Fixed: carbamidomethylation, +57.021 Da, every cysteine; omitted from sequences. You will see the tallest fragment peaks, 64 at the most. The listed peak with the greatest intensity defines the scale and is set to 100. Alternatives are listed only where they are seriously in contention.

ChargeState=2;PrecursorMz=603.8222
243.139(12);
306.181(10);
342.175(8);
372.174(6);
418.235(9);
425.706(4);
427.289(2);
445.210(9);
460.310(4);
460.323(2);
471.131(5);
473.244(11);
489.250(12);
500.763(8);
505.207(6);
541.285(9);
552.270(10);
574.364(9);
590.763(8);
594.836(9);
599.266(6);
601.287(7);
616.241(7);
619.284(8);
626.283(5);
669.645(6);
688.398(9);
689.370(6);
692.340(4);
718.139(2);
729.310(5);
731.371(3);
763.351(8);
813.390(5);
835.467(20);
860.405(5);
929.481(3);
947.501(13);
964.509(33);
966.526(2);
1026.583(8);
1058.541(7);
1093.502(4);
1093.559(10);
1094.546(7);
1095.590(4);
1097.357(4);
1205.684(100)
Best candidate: LEEFNNLVTK (secure)
Calculated monoisotopic mass: 1205.6292 Da
Intensity explained: 30%
Bond coverage: 7 of 9
Ion assignments: 460.310 y4 | 574.364 y5 | 688.398 y6 | 835.467 y7 | 418.235 y7^2 | 964.509 y8 | 1093.559 y9 | 372.174 b3 | 860.405 b7 | 947.501 y8-NH3 | 729.310 b6-H2O | 342.175 internal NNL | 505.207 internal EFNN

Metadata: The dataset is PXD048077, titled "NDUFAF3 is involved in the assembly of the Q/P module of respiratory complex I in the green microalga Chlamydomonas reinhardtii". The origin of the sample is Chlamydomonas reinhardtii. Sample conditions: material: purified mitochondria; extract: immunoprecipitation eluate. Digest: trypsin. The instrument used was Q Exactive.